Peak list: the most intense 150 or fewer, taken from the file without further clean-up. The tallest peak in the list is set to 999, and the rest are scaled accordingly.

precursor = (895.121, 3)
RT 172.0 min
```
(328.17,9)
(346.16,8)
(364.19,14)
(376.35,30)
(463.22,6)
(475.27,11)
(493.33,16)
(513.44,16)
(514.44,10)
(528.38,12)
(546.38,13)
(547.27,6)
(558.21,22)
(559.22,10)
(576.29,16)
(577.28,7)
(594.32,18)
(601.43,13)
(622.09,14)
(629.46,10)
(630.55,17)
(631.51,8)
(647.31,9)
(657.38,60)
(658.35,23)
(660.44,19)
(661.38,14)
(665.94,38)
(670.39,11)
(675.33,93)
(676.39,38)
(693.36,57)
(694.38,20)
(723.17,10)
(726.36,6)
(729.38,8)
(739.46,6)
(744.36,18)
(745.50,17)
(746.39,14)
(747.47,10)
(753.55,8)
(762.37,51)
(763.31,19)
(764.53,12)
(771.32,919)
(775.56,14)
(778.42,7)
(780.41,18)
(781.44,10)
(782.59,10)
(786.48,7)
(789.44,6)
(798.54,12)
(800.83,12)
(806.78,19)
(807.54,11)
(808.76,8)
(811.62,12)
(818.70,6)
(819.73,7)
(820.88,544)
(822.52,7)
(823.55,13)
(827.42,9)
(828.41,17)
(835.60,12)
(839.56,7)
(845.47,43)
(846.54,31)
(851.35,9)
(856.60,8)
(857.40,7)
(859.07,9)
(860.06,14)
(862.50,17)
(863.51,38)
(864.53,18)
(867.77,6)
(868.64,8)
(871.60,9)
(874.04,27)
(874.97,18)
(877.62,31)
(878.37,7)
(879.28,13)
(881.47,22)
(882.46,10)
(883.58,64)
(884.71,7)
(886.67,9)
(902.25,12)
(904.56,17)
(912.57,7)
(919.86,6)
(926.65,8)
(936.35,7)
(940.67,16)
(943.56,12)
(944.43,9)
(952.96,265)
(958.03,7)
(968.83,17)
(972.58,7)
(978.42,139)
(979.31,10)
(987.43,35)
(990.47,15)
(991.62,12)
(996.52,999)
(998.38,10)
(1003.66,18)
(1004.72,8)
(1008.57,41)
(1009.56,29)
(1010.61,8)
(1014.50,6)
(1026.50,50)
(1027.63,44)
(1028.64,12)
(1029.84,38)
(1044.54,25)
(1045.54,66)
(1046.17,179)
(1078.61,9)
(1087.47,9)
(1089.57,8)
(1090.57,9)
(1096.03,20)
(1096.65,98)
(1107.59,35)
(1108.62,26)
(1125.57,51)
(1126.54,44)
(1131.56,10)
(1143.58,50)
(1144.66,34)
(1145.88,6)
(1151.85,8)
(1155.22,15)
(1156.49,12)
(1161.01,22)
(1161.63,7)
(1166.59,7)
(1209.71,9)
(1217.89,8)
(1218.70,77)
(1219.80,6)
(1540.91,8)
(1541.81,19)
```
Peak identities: 376.35 is y1 +K(+229.16) | 665.94 is y9^2 | 771.32 is y11^2 +PL | 820.88 is y12^2 +V | 952.96 is y14^2 +TY | 996.52 is y15^2 +S | 1045.54 is y16^2 +V | 1096.03 is y17^2 +T | 693.36 is b6 | 1044.54 is b9 +STY | 1143.58 is b10 +V | 675.33 is b6-H2O | 863.51 is b8-H2O | 1026.50 is b9-H2O | 1125.57 is b10-H2O | 676.39 is b6-H2O+i | 694.38 is b6+i | 864.53 is b8-H2O+i | 1126.54 is b10-H2O+i | 1144.66 is b10+i
Proposed sequence: TFDETVSTYVPLAQQVEDFHK(+229.16)
How sure: almost certain, 99%
Modifications: a TMT 6/10/11-plex tag on K21; Molecular formula: C119[13C]4H184N27[15N]O39; Theoretical neutral mass: 2682.3380 Da; Matched intensity: 60%; Cleavages seen: 8 of 20; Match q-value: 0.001; Protein: Targeting protein for Xklp2 (TPX2, Q9ULW0); Residues: 316-336

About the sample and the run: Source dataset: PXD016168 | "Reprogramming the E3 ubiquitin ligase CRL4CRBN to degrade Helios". Sample origin: Homo sapiens. Recorded for this sample: run type: fraction series; strain: Jurkat; material: cells; health: T-cell acute lymphoblastic leukemia cell line; time: 4 hours; tmt channels: vehicle (DMSO) x3, ALV1 1 µM, ALV2 1 µM; fraction: 14. The enzyme used for digestion was trypsin. Recorded with CID fragmentation (instrument: Orbitrap Fusion Lumos). Low-resolution MS/MS; allow 0.5 m/z on fragment masses.